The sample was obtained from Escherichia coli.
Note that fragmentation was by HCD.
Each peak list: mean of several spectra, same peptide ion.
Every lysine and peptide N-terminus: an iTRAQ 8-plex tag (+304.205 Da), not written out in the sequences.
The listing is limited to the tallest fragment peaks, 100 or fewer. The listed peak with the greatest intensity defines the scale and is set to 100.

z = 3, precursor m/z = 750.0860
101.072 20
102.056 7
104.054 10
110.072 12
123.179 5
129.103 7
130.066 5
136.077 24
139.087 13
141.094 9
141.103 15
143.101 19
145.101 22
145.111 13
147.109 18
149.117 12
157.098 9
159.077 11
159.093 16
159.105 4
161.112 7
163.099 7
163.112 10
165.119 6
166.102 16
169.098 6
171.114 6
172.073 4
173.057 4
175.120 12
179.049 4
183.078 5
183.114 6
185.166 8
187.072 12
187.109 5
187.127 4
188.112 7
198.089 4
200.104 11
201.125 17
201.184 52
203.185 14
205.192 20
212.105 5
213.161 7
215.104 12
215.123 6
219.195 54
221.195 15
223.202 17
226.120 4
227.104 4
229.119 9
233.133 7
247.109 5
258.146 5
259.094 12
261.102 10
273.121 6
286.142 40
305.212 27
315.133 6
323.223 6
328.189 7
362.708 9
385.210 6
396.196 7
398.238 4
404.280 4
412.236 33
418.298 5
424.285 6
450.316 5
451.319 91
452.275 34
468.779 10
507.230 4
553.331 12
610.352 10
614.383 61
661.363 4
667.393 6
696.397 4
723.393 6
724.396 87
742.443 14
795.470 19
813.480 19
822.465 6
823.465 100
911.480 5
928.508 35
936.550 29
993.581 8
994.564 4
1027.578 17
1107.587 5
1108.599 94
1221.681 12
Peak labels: 101.07: Imm-Q | 136.08: Imm-Y | 159.08: internal TG | 171.11: internal IG | 172.07: internal GN | 173.06: internal GD | 185.17: internal VI-CO | 187.07: internal DA | 187.11: internal VD-CO | 200.10: internal AQ | 201.13: internal DI-CO | 213.16: internal VI | 215.10: internal VD | 229.12: internal DI | 273.12: internal TGN | 286.14: internal IGD | 305.21: cleaved tag | 315.13: internal DAQ | 328.19: internal DIV | 385.21: internal VIGD | 424.29: a1+ | 451.32: y1+ | 553.33: b2+ | 610.35: b3+ | 614.38: y2+ | 696.40: a4+ | 724.40: b4+ | 742.44: y3+ | 795.47: y4-H2O+ | 813.48: y4+ | 823.47: b5+ | 911.48: y5-NH3+ | 928.51: y5+ | 936.55: b6+ | 1027.58: y6+ | 1108.60: b8+ | 1221.68: b9+
Plausible peptides:
1. FTGNVIGDIVDAQYK (0.99)
Mods: only the fixed ones | Backbone bonds with an ion: 12 of 14 | Source protein: Phosphoserine phosphatase (serB, P0AGB0) | Protein positions: 235-249 | Species: Escherichia coli